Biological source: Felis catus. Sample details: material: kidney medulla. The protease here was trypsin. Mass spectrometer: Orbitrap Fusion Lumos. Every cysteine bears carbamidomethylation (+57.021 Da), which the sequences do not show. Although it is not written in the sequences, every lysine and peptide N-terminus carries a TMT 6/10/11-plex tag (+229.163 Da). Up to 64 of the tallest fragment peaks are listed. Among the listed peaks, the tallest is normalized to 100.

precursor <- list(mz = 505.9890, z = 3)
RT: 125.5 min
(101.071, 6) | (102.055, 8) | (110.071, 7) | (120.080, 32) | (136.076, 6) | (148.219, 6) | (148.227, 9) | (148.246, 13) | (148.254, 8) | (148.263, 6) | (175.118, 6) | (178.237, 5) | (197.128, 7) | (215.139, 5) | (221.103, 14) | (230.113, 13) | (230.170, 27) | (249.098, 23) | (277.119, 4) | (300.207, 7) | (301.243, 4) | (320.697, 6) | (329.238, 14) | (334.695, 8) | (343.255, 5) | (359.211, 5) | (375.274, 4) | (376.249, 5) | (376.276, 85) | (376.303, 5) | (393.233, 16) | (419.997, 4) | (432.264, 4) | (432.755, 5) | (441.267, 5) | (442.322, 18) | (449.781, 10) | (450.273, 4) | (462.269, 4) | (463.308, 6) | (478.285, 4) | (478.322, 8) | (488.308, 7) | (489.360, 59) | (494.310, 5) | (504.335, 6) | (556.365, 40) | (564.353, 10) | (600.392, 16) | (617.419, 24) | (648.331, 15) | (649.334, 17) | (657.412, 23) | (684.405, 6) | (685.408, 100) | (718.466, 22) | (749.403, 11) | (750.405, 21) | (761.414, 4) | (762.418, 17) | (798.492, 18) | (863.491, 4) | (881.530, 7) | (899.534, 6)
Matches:
- VLNELTQLK (very high, 99%)
PTMs: only the fixed ones
Formula: C63[13C]8H124N14[15N]2O19
Calculated monoisotopic mass: 1514.9438 Da
Intensity explained: 57%
Bond coverage: 8 of 8
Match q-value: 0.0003
Protein's organism: Felis catus
Precursor neutral mass: 1514.945 Da
Ions assigned:
immonium Q: 101.071
immonium E: 102.055
internal LT-H2O: 197.128
internal LT: 215.139
internal TQ: 230.113
intact tag: 230.170
a1: 301.243
b1: 329.238
y1: 376.276
b2: 442.322
y2: 489.360
b3: 556.365
y3-NH3: 600.392
y3: 617.419
a4: 657.412
b4: 685.408
y4: 718.466
b5: 798.492
b6-H2O: 881.530
b6: 899.534